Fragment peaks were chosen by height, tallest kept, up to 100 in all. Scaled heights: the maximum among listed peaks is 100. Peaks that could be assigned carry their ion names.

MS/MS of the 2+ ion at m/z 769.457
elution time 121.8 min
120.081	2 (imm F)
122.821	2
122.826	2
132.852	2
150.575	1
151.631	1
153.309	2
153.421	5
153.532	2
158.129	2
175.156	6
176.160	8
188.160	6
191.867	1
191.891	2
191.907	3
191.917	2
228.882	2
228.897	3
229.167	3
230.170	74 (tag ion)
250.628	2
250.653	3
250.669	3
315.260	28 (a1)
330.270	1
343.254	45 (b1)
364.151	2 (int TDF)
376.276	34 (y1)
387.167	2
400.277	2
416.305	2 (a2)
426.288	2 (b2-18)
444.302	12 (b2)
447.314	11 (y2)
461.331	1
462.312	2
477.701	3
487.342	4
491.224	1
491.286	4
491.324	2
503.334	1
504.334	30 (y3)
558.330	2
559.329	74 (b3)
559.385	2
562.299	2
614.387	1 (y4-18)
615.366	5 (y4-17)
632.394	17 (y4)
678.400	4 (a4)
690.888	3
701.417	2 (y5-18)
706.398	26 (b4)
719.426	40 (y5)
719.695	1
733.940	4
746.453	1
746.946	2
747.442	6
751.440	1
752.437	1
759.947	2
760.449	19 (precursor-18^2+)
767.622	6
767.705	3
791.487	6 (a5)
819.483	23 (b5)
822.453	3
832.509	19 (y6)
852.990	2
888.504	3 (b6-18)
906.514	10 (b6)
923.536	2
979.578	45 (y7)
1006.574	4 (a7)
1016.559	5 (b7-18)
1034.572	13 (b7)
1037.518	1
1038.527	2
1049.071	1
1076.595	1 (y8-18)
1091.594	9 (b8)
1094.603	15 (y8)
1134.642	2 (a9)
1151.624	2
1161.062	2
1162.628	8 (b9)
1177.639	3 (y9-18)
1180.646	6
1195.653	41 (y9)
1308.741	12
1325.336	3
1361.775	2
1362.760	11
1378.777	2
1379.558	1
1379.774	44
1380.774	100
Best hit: (tmt)-ITDFLSQGAK(tmt) [0.99]
PTMs: a TMT 6/10/11-plex tag on the N-terminus and a TMT 6/10/11-plex tag on K10
Chemical formula: C64[13C]8H118N14[15N]2O20
Explained intensity: 67%
Species: Lacticaseibacillus rhamnosus

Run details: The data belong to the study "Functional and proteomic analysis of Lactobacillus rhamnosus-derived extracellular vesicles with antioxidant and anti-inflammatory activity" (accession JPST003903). Taxonomy: Lacticaseibacillus rhamnosus. Experimental condition: strain: BS-Pro-8 (KCTC 15876BP); material: bacterial vesicles (extracellular vesicles and cell-derived vesicles, pooled); method: TMT 6-plex, nano-LC C18, Orbitrap Exploris 480; tmt channels: extracellular vesicles and cell-derived vesicles. Peptides were produced with trypsin as the protease. The fragmentation method was HCD.